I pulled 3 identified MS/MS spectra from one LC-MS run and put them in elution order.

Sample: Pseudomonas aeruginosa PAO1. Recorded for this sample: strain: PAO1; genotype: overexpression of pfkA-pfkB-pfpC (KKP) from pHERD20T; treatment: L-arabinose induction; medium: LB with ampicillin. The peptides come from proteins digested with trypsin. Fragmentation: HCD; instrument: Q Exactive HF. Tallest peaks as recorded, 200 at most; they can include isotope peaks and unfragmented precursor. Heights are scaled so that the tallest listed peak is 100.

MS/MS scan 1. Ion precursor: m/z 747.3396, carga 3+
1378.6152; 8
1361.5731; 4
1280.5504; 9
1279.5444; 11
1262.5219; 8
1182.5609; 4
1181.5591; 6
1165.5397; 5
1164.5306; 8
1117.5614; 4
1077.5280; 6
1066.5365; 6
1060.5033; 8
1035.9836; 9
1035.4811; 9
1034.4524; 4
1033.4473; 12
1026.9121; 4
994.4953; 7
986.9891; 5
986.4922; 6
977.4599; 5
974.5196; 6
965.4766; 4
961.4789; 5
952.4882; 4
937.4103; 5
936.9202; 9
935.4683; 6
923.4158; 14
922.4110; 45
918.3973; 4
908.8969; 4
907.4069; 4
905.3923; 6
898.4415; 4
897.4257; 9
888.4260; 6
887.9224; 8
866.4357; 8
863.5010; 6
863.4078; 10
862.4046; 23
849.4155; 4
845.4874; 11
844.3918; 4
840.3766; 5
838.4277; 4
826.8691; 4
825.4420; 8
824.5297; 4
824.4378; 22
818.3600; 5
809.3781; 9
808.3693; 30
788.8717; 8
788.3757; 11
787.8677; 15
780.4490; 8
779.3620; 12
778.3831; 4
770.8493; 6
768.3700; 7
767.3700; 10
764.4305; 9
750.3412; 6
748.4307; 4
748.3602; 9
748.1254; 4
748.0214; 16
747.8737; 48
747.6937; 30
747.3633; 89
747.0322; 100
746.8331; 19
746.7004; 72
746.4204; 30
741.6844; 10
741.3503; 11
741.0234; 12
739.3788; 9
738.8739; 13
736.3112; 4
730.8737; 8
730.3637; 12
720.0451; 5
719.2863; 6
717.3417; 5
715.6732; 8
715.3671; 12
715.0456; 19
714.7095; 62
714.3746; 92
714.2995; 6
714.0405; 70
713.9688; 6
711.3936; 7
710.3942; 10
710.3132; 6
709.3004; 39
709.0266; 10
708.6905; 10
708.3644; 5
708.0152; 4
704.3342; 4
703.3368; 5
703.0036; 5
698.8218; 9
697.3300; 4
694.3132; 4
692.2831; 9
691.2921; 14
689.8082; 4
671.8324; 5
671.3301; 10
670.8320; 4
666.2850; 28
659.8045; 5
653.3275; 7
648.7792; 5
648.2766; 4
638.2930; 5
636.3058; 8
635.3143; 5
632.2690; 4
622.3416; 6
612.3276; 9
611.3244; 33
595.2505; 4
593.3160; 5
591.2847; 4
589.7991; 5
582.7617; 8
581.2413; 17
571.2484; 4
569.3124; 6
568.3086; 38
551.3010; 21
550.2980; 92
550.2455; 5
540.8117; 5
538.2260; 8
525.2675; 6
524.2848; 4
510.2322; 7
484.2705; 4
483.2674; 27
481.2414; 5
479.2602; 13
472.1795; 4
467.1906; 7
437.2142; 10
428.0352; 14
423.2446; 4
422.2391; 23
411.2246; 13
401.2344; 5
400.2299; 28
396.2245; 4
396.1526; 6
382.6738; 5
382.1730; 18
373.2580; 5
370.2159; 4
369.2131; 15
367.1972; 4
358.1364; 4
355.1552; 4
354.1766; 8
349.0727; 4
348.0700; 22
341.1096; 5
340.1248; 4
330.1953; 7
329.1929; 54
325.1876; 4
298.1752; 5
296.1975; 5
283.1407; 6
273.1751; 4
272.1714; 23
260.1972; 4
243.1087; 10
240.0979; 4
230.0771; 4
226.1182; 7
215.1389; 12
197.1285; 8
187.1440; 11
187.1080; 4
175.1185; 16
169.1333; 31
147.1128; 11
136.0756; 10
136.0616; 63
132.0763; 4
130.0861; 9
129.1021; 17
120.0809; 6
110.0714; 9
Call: LTT[Phospho]AAGAPVVDNQNVQT[Phospho]AGPR [0.85] or LT[Phospho]TAAGAPVVDNQNVQT[Phospho]AGPR [0.10]
Localization is not certain.
Elemental formula: C87H148N28O37P2; Precursor error: -2.9 ppm; Bonds covered: 17 of 20; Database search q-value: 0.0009; From protein: Catalase A (katA, O52762); Order taken from the database: L1-T2, P8-V9, N12-Q13
Fragment matches for the leading candidate: 175.1185 = y1 | 187.1440 = a2 | 197.1285 = b2-H2O | 215.1389 = b2 | 226.1182 = internal-GAP | 230.0771 = internal-DN | 243.1087 = internal-NQ | 272.1714 = y2 | 273.1751 = y2 M+1 | 296.1975 = internal-PVV | 298.1752 = b3-H3PO4 | 325.1876 = internal-GAPV | 329.1929 = y3 | 330.1953 = y3 M+1 | 355.1552 = y6^2 | 358.1364 = internal-DNQ | 369.2131 = b4-H3PO4 | 370.2159 = b4-H3PO4 M+1 | 396.1526 = b3 | 400.2299 = y4 | 401.2344 = y4 M+1 | 411.2246 = internal-PVVD | 467.1906 = b4 | 472.1795 = internal-DNQN | 483.2674 = y5-H3PO4 | 484.2705 = y5-H3PO4 M+1 | 510.2322 = a5 | 525.2675 = internal-PVVDN | 538.2260 = b5 | 568.3086 = b7-H3PO4 | 569.3124 = b7-H3PO4 M+1 | 581.2413 = y5 | 582.7617 = y10^2 | 591.2847 = y11-H3PO4^2 | 595.2505 = b6 | 611.3244 = y6-H3PO4 | 612.3276 = y6-H3PO4 M+1 | 638.2930 = a7 | 648.2766 = b7-H2O | 653.3275 = internal-PVVDNQ | 666.2850 = b7 | 689.8082 = y12^2 | 691.2921 = y6-H2O | 692.2831 = y6-NH3 | 709.3004 = y6 | 710.3942 = y7-H3PO4 | 711.3936 = y7-H3PO4 M+1 | 738.8739 = y14-H3PO4^2 | 739.3788 = y14-H3PO4^2 M+1 | 764.4305 = b9-H3PO4 | 779.3620 = y14-NH3^2 | 787.8677 = y14^2 | 788.3757 = y14^2 M+1 | 788.8717 = y14^2 M+2 | 808.3693 = y7 | 809.3781 = y7 M+1 | 824.4378 = y8-H3PO4 | 825.4420 = y8-H3PO4 M+1 | 838.4277 = y17-H3PO4^2 | 844.3918 = b9-H2O | 862.4046 = b9 | 863.4078 = b9 M+1 | 863.5010 = b10-H3PO4 | 905.3923 = y8-NH3 | 922.4110 = y8 | 923.4158 = y8 M+1 | 952.4882 = y9-H3PO4 | 961.4789 = b10 | 1033.4473 = y9-NH3 | 1034.4524 = y9-NH3 M+1 | 1066.5365 = y10-H3PO4 | 1181.5591 = y11-H3PO4 | 1182.5609 = y11-H3PO4 M+1 | 1262.5219 = y11-NH3 | 1279.5444 = y11 | 1280.5504 = y11 M+1 | 1361.5731 = y12-NH3 | 1378.6152 = y12

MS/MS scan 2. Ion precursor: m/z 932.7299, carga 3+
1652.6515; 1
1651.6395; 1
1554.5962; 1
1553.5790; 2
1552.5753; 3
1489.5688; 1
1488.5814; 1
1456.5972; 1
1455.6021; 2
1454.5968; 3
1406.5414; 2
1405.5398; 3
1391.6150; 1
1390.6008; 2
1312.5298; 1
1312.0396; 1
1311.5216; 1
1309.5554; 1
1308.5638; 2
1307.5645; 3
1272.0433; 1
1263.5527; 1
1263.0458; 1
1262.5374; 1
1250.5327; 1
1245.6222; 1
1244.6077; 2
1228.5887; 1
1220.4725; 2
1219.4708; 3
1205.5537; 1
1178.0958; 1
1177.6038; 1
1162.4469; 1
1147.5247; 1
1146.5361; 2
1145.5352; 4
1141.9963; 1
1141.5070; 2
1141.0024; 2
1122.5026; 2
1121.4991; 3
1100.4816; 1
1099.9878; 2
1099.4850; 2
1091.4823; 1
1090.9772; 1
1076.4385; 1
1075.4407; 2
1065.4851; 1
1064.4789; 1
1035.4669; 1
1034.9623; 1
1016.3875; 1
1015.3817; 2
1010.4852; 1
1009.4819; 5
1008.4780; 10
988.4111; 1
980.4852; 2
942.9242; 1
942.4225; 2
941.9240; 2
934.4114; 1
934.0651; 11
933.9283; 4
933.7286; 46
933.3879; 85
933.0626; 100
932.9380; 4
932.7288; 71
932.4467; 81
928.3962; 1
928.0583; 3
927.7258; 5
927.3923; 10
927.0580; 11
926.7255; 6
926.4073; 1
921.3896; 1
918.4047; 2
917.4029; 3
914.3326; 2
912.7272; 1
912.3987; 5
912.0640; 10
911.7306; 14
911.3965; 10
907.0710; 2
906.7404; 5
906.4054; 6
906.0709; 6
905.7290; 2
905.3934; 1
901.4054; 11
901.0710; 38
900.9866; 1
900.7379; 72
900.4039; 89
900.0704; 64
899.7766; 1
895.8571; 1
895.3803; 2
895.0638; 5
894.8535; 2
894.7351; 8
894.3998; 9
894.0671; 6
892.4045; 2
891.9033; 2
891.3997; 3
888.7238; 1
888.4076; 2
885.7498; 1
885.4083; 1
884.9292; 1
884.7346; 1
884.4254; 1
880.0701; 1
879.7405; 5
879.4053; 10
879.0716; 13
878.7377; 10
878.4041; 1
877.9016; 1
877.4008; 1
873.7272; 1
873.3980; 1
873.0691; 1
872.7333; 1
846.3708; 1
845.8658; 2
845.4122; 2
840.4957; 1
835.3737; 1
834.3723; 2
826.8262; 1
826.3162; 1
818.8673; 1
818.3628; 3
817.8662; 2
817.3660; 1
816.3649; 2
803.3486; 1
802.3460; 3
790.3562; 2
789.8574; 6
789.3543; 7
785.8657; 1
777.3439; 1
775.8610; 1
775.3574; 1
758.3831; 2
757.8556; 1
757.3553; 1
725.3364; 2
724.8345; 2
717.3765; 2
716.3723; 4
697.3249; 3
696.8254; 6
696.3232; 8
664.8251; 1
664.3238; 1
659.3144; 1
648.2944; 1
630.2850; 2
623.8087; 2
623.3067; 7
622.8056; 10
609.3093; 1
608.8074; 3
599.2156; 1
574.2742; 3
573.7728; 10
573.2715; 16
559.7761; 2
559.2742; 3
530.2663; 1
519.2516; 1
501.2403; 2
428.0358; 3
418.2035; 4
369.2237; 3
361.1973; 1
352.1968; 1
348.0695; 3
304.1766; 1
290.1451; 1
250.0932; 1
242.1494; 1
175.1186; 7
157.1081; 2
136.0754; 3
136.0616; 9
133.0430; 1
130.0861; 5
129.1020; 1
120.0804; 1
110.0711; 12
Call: RFPEEVSYHVM[Oxidation]GEGFTWET[Phospho]QDR [0.98]
Elemental formula: C120H171N32O42PS; Precursor error: -0.3 ppm; Bonds covered: 19 of 21; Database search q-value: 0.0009; From protein: Corrinoid adenosyltransferase (cobO, Q9I472); Order taken from the database: R1-F2, P3-E4
Fragment matches: 110.0711 = immonium H | 120.0804 = immonium F | 136.0754 = immonium Y | 157.1081 = y1-H2O | 175.1186 = y1 | 290.1451 = y2 | 304.1766 = b2 | 418.2035 = y3 | 501.2403 = y4-H3PO4 | 530.2663 = b4 | 573.2715 = b9^2 | 573.7728 = b9^2 M+1 | 574.2742 = b9^2 M+2 | 599.2156 = y4 | 622.8056 = b10^2 | 623.3067 = b10^2 M+1 | 623.8087 = b10^2 M+2 | 630.2850 = y5-H3PO4 | 659.3144 = b5 | 696.3232 = b11^2 | 696.8254 = b11^2 M+1 | 697.3249 = b11^2 M+2 | 724.8345 = b12^2 | 725.3364 = b12^2 M+1 | 758.3831 = b6 | 777.3439 = y13-H3PO4^2 | 789.3543 = b13^2 | 789.8574 = b13^2 M+1 | 790.3562 = b13^2 M+2 | 816.3649 = y6-H3PO4 | 817.3660 = y6-H3PO4 M+1 | 817.8662 = b14^2 | 818.3628 = b14^2 M+1 | 818.8673 = b14^2 M+2 | 845.4122 = b7 | 845.8658 = y14-H3PO4^2 | 846.3708 = y14-H3PO4^2 M+1 | 891.3997 = b15^2 | 891.9033 = b15^2 M+1 | 892.4045 = b15^2 M+2 | 894.8535 = y14^2 | 900.0704 = parent-H3PO4^3 | 900.4039 = parent-H3PO4^3 M+1 | 900.7379 = parent-H3PO4^3 M+2 | 901.0710 = parent-H3PO4^3 M+3 | 911.3965 = parent-CH4SO^3 | 911.7306 = parent-CH4SO^3 M+1 | 912.0640 = parent-CH4SO^3 M+2 | 912.3987 = parent-CH4SO^3 M+3 | 914.3326 = y6 | 917.4029 = y7-H3PO4 | 918.4047 = y7-H3PO4 M+1 | 926.7255 = parent-H2O^3 | 927.0580 = parent-H2O^3 M+1 | 927.3923 = parent-H2O^3 M+2 | 927.7258 = parent-H2O^3 M+3 | 932.7288 = parent^3 | 933.0626 = parent^3 M+1 | 941.9240 = b16^2 | 942.4225 = b16^2 M+1 | 942.9242 = b16^2 M+2 | 980.4852 = a8 | 1008.4780 = b8 | 1009.4819 = b8 M+1 | 1010.4852 = b8 M+2 | 1015.3817 = y7 | 1016.3875 = y7 M+1 | 1034.9623 = b17^2 | 1035.4669 = b17^2 M+1 | 1064.4789 = y8-H3PO4 | 1065.4851 = y8-H3PO4 M+1 | 1090.9772 = b18-NH3^2 | 1091.4823 = b18-NH3^2 M+1 | 1099.4850 = b18^2 | 1099.9878 = b18^2 M+1 | 1100.4816 = b18^2 M+2 | 1121.4991 = y9-H3PO4 | 1122.5026 = y9-H3PO4 M+1 | 1141.0024 = b19-H3PO4^2 | 1141.5070 = b19-H3PO4^2 M+1 | 1145.5352 = b9 | 1146.5361 = b9 M+1 | 1162.4469 = y8 | 1219.4708 = y9 | 1220.4725 = y9 M+1 | 1244.6077 = b10 | 1250.5327 = y10-H3PO4 | 1262.5374 = b21-H3PO4^2 | 1263.0458 = b21-H3PO4^2 M+1 | 1263.5527 = b21-H3PO4^2 M+2 | 1307.5645 = y11-H3PO4 | 1308.5638 = y11-H3PO4 M+1 | 1311.5216 = b21^2 | 1405.5398 = y11 | 1406.5414 = y11 M+1 | 1454.5968 = y12-H3PO4 | 1455.6021 = y12-H3PO4 M+1 | 1456.5972 = y12-H3PO4 M+2 | 1488.5814 = y12-CH4SO | 1552.5753 = y12 | 1553.5790 = y12 M+1 | 1651.6395 = y13 | 1652.6515 = y13 M+1

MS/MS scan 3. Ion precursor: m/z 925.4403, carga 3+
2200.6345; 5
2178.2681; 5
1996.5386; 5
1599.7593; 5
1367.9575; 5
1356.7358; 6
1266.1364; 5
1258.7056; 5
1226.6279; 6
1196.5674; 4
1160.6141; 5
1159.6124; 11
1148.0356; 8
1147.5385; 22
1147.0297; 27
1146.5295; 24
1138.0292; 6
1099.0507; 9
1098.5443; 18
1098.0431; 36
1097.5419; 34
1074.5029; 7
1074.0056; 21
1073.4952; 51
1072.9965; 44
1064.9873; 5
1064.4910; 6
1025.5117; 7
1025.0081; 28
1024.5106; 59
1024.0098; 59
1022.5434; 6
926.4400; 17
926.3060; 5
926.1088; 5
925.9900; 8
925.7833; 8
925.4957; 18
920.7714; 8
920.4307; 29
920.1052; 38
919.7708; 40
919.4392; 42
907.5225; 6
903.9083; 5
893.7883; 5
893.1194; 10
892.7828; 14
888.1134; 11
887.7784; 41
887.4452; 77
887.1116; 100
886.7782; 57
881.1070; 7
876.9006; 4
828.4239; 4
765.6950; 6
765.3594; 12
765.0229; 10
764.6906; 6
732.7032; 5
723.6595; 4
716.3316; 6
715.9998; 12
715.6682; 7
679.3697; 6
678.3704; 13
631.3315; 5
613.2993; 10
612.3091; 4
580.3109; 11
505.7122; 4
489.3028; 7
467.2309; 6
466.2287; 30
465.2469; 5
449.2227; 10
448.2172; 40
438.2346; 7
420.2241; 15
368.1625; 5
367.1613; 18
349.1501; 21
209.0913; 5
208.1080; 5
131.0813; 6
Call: [Gln->pyro-Glu]-QPGTVFPLES[Phospho]NGEPVHDFASLGLTAK [0.90]
Elemental formula: C122H185N30O42P; Precursor error: -0.3 ppm; Bonds covered: 10 of 25; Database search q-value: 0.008; From protein: Anaerobically-induced outer membrane porin OprE (oprE, G3XDA5); Order taken from the database: Q1-P2, G3-T4, P7-S10, N11-E13, P14-V15, F18-L21, G22-K26
Fragment matches: 209.0913 = b2 | 349.1501 = b4-H2O | 367.1613 = b4 | 368.1625 = b4 M+1 | 438.2346 = a5 | 448.2172 = b5-H2O | 449.2227 = b5-H2O M+1 | 466.2287 = b5 | 467.2309 = b5 M+1 | 489.3028 = y5 | 580.3109 = y11^2 | 613.2993 = b6 | 678.3704 = y13^2 | 828.4239 = y16^2 | 892.7828 = parent-H3PO4^3 | 893.1194 = parent-H3PO4^3 M+1 | 907.5225 = y9 | 919.4392 = parent-H2O^3 | 919.7708 = parent-H2O^3 M+1 | 920.1052 = parent-H2O^3 M+2 | 1022.5434 = y10 | 1072.9965 = y20-NH3^2 | 1073.4952 = y20-NH3^2 M+1 | 1074.0056 = y20-NH3^2 M+2 | 1074.5029 = y20-NH3^2 M+3 | 1146.5295 = y21-NH3^2 | 1147.0297 = y21-NH3^2 M+1 | 1147.5385 = y21-NH3^2 M+2 | 1148.0356 = y21-NH3^2 M+3 | 1159.6124 = y11 | 1160.6141 = y11 M+1